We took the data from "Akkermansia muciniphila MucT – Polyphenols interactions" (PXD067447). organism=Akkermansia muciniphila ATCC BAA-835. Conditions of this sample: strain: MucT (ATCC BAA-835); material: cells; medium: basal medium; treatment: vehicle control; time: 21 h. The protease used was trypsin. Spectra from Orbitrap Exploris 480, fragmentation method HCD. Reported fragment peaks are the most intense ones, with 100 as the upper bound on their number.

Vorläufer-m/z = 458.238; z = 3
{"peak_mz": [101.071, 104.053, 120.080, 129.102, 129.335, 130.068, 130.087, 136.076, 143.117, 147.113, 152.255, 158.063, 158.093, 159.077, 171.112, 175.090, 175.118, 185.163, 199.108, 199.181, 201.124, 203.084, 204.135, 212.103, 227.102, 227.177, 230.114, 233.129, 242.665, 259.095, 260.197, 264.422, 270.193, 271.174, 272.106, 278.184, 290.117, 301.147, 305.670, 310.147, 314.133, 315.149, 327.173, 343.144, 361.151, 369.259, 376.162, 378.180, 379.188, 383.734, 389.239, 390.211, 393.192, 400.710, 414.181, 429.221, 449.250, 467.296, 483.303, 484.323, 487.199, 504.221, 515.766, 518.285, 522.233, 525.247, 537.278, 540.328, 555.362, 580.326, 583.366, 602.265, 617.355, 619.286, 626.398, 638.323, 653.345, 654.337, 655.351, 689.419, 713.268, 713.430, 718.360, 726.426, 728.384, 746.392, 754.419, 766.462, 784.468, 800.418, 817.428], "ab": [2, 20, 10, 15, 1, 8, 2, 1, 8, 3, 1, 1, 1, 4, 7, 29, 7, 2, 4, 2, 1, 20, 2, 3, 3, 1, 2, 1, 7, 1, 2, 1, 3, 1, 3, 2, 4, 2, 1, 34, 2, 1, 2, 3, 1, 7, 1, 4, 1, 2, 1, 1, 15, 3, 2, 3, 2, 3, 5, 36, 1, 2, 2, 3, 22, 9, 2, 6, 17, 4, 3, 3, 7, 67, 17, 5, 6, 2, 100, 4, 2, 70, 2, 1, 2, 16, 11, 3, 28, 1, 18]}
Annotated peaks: 175.118 y1 +R, 393.192 y3 +SM, 522.233 y4 +E, 619.286 y5 +P, 310.147 y5^2+, 718.360 y6 +V, 270.193 b2 +RI, 369.259 b3 +V, 483.303 b4 +N, 540.328 b5 +G, 655.351 b6 +D, 754.419 b7 +V, 158.093 y1-NH3, 376.162 y3-NH3, 504.221 y4-H2O, 602.265 y5-NH3, 638.323 b6-NH3, 726.426 a7, 199.108 internal-PE-CO, 227.102 internal-PE, 314.133 internal-PES, 104.053 imm M
Hits:
- RIVNGDVPESMR (high, 99%)
Chemical formula: C56H97N19O19S | Intensity explained: 42% | Bond coverage: 9 of 11 | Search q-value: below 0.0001 | Source protein: Chaperone protein ClpB (clpB, B2UQD4) | Location: 221-232 | Neutral mass: 1371.692 Da
Likely co-fragmented peptide: MASAAPVIR (2+), giving 203.084 b2, 290.117 b3, 361.151 b4, 484.323 y4, 555.362 y5, 626.398 y6, 713.430 y7, 784.468 y8